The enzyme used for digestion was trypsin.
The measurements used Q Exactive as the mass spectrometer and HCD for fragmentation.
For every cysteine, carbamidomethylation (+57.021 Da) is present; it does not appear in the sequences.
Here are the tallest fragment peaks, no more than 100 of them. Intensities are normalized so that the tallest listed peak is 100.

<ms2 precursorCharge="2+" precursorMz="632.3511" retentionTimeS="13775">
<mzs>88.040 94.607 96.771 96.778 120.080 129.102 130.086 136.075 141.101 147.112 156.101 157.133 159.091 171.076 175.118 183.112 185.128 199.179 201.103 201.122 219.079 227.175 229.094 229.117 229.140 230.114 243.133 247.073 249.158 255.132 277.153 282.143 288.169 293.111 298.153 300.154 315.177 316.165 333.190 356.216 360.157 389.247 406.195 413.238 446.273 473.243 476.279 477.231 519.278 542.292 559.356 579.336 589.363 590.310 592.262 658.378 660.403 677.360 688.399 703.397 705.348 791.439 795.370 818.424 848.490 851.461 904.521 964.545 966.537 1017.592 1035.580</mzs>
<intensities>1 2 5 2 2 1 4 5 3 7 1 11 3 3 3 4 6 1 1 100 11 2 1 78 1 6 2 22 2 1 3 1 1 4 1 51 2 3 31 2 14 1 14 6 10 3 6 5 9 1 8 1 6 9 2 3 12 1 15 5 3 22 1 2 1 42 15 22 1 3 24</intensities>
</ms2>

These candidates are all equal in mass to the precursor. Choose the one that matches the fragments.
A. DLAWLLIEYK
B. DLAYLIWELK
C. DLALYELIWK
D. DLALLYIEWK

C, DLALYELIWK. Matching the b and y ions to the spectrum gives 5 for A, 7 for B, 13 for C and 8 for D.

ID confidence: very strong
Labelled peaks:
a(1)	88.040
y(1)-H2O	129.102
y(1)-NH3	130.086
immonium Y	136.075
y(1)	147.112
int LA-CO	157.133
immonium W	159.091
int LA	185.128
int LI-CO	199.179
a(2)	201.122
int LI	227.175
b(2)	229.117
int EL	243.133
int LY-CO	249.158
int LY	277.153
b(3)-H2O	282.143
int YE	293.111
b(3)	300.154
y(2)-H2O	315.177
y(2)-NH3	316.165
y(2)	333.190
int ELI	356.216
int LYE	406.195
b(4)	413.238
y(3)	446.273
int ALYE	477.231
int LYEL	519.278
int ELIW	542.292
y(4)	559.356
y(5)	688.399
b(6)	705.348
b(7)	818.424
y(6)	851.461
y(7)	964.545
y(8)	1035.580